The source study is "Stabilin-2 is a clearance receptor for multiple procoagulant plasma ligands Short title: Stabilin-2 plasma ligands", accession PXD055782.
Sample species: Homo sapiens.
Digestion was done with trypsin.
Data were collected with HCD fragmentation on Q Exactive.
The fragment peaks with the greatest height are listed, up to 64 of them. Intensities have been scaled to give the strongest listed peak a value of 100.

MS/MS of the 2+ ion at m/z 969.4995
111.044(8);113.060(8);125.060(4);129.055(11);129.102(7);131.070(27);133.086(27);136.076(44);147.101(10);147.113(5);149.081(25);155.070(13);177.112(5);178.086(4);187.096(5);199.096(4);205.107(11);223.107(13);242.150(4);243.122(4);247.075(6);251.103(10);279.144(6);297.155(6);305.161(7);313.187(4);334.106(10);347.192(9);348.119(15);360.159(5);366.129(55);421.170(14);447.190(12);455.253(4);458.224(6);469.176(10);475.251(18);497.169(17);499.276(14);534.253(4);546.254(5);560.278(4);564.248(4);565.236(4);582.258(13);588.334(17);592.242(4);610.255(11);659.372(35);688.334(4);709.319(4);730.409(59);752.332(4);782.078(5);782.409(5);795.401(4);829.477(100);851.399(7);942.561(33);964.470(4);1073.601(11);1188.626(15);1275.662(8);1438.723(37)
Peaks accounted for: 147.113 [y1], 347.192 [y3], 475.251 [y4], 588.334 [y5], 659.372 [b7], 129.102 [y1-H2O], 458.224 [y4-NH3]
Peptide: TIAKSGTKAC[+57.0215]MEALQAEK as its M+1 isotope (confidence 0.50)
Observed mass: 1936.984 Da (M+1 peak)